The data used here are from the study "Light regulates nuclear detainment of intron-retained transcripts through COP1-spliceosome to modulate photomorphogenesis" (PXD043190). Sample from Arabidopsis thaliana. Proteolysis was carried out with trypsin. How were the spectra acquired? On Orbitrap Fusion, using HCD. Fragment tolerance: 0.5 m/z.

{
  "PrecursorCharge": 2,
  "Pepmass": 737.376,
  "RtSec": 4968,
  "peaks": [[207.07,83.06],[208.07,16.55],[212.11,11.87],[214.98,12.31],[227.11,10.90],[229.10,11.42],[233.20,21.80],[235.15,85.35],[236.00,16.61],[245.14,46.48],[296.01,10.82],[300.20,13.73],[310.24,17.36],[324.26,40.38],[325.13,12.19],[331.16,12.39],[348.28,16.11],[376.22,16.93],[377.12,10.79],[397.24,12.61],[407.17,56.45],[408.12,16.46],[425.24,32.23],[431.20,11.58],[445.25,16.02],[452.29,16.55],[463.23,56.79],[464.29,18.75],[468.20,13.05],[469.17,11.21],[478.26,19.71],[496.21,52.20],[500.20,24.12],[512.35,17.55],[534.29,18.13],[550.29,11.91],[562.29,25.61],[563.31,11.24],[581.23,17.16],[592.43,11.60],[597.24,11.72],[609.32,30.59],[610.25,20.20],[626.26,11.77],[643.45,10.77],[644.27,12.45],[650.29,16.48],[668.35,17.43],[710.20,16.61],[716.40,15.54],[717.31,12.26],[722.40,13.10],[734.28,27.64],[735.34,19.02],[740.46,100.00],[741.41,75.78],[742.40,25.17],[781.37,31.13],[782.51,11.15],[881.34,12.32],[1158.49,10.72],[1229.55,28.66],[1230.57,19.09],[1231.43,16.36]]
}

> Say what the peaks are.
a2 = 207.07, y2-H2O = 227.11, b2 = 235.15, y2 = 245.14, b3 = 348.28, b4-H2O = 445.25, b4 = 463.23, b4 iso1 = 464.29, a5 = 534.29, b5 = 562.29, b5 iso1 = 563.31, y6 = 643.45, b7-H2O = 716.40, y7-H2O = 722.40, b7 = 734.28, y7 = 740.46, b11 = 1158.49, b12 = 1229.55, b12 iso1 = 1230.57

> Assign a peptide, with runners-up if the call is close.
SFLDVGDPPETALL (confidence 99%)

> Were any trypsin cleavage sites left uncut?
None were missed.

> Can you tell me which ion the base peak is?
The ion at m/z 740.46 is y7, corresponding to the last 7 residues (PPETALL), charge 1+.